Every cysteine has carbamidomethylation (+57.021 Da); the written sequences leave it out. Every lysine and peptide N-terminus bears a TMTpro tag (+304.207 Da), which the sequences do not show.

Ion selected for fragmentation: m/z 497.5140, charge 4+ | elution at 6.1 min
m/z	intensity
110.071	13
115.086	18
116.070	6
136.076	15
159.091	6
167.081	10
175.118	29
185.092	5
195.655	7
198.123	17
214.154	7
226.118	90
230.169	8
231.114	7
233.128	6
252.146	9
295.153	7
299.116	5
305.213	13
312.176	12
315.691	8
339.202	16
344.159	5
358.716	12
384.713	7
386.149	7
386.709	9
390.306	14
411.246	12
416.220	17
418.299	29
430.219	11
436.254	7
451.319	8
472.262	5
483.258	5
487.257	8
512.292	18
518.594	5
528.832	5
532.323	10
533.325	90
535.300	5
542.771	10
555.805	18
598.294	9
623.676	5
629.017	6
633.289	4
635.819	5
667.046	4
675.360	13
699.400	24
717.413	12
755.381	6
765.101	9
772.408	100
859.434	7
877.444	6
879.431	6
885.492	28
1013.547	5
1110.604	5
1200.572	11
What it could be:
1. IDPSCPQLPYTVHR (confidence 99%)
Modified residues: only the fixed ones
Monoisotopic mass: 1986.0318 Da
Precursor error: -2.5 ppm
Explained intensity: 73%
Protein: Long-chain-fatty-acid--CoA ligase ACSBG1 (ACSBG1, Q96GR2)
Peak annotations: {"immonium H": 110.071, "immonium Y": 136.076, "int PS-H2O": 167.081, "y1": 175.118, "int PS": 185.092, "int PQ-CO": 198.123, "int PQ": 226.118, "y2-NH3": 295.153, "whole tag": 305.213, "y2": 312.176, "int PQL": 339.202, "int CPQ": 386.149, "y6(2+)": 386.709, "a1": 390.306, "y3": 411.246, "b1": 418.299, "int PQLP": 436.254, "y4": 512.292, "b2": 533.325, "y9(2+)": 555.805, "int PYTVH": 598.294, "y10(2+)": 635.819, "y5": 675.360, "b4-H2O": 699.400, "b4": 717.413, "y6-NH3": 755.381, "y6": 772.408, "b5-H2O": 859.434, "b5": 877.444, "y7": 885.492, "y8": 1013.547, "y9": 1110.604}

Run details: Taxon: Homo sapiens. Sample conditions: run type: fraction series; material: spinal cord tissue; extract: high-pH reversed-phase peptide fraction; fraction: 87. Enzyme used for proteolysis: trypsin. Fragmentation by HCD; spectra measured on Orbitrap Astral.